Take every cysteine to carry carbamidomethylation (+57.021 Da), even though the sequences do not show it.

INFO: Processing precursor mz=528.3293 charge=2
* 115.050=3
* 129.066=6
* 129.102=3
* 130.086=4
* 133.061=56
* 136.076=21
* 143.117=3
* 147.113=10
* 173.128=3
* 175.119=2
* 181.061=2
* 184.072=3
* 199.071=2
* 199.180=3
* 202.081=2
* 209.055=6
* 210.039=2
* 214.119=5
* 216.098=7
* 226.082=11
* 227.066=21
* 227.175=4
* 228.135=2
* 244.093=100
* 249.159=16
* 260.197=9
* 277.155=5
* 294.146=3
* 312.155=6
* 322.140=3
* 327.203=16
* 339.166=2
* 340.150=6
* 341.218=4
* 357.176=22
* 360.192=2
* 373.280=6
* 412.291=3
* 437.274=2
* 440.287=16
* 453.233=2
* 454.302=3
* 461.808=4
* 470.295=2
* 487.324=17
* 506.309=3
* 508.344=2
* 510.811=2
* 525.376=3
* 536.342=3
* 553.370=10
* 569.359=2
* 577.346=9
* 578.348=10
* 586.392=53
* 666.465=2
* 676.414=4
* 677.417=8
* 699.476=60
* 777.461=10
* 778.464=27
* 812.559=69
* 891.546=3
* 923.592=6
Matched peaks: 147.113 (y1); 260.197 (y2); 373.280 (y3); 487.324 (y4); 586.392 (y5); 699.476 (y6); 812.559 (y7); 244.093 (b2); 357.176 (b3); 129.102 (y1-H2O); 130.086 (y1-NH3); 470.295 (y4-NH3); 569.359 (y5-NH3); 923.592 (y8-NH3); 226.082 (b2-H2O); 227.066 (b2-NH3); 339.166 (b3-H2O); 340.150 (b3-NH3); 453.233 (b4-NH3); 216.098 (a2); 199.180 (int LI-CO); 214.119 (int VN); 227.175 (int LI); 228.135 (int NL); 327.203 (int IVN); 341.218 (int NLL); 440.287 (int LIVN); 454.302 (int QLIV)
Rank 1: DQLIVNLLK - almost certain, 99%
Modifications: none; Chemical formula: C48H86N12O14; Theoretical neutral mass: 1054.6386 Da; Error: +5.1 ppm; Explained intensity: 65%; Backbone bonds with an ion: 7 of 8; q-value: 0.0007; From protein: L-lactate dehydrogenase A chain (Ldha, P06151); Protein positions: 6-14
Probable second peptide in the scan: YLTVAAIFR [z=2] - 175.119 (y1); 277.155 (b2); 506.309 (y4); 577.346 (y5); 676.414 (y6); 777.461 (y7)

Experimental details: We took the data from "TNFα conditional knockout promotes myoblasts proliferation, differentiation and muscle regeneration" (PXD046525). In terms of species, the sample is from Mus musculus. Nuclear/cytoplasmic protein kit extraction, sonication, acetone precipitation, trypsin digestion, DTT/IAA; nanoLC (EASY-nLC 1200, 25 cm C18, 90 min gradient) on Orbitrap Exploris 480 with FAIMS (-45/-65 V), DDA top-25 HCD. The digestion used trypsin. Precursors were fragmented using HCD; instrument: Orbitrap Exploris 480.